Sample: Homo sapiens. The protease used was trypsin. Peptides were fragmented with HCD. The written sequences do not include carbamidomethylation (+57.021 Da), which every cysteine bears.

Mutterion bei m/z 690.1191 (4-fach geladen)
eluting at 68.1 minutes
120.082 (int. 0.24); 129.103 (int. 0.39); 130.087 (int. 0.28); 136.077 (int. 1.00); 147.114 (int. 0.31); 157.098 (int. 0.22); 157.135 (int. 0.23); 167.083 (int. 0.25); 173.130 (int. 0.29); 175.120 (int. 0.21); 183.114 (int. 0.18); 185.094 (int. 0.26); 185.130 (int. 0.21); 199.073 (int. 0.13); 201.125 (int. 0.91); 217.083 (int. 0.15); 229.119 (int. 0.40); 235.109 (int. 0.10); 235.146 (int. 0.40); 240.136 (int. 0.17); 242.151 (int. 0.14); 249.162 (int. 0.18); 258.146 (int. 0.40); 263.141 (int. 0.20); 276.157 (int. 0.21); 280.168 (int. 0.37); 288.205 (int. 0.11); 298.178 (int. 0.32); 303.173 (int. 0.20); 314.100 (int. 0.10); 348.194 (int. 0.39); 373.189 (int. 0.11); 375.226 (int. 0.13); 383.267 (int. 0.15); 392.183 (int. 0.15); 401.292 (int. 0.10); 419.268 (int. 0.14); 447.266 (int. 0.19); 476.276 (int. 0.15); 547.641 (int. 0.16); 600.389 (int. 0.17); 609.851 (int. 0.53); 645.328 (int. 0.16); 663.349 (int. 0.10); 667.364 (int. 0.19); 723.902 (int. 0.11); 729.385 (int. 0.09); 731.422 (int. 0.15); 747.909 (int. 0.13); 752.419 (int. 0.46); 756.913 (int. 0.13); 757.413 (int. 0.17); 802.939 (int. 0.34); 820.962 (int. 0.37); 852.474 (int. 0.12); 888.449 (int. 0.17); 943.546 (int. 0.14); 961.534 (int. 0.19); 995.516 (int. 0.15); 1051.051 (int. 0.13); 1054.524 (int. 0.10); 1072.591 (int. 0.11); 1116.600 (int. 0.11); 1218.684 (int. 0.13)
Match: LAYVYLDSEVTGLDTRPFQLTVEK
P(correct): 99%
Competing matches: none close
Modified residues: none | Chemical formula: C126H197N29O40 | Calculated mass: 2756.4273 Da | Precursor error: +7.3 ppm | Backbone bonds with an ion: 14 of 23 | From protein: 1-aminocyclopropane-1-carboxylate synthase-like protein 1 (ACCS, Q96QU6) | Residues: 210-233 | Order taken from the database: L1-A2, Y5-E9, T15-R16, P17-L20
Marked peaks:
147.114 → y_1
276.157 → y_2
375.226 → y_3
476.276 → y_4
961.534 → y_8
1218.684 → y_10
609.851 → y_10 2+
667.364 → y_11 2+
723.902 → y_12 2+
752.419 → y_13 2+
802.939 → y_14 2+
852.474 → y_15 2+
185.130 → b_2
348.194 → b_3
447.266 → b_4
1054.524 → b_9
129.103 → y_1-H2O
130.087 → y_1-NH3
258.146 → y_2-H2O
157.135 → a_2
419.268 → a_4
173.130 → VT-CO internal
183.114 → VT-H2O internal
199.073 → SE-H2O internal
201.125 → VT internal
217.083 → SE internal
229.119 → LD internal
235.109 → AY internal
235.146 → YV-CO internal
242.151 → QL internal
263.141 → YV internal
373.189 → DTR internal
392.183 → YLD internal
120.082 → Imm-F
136.077 → Imm-Y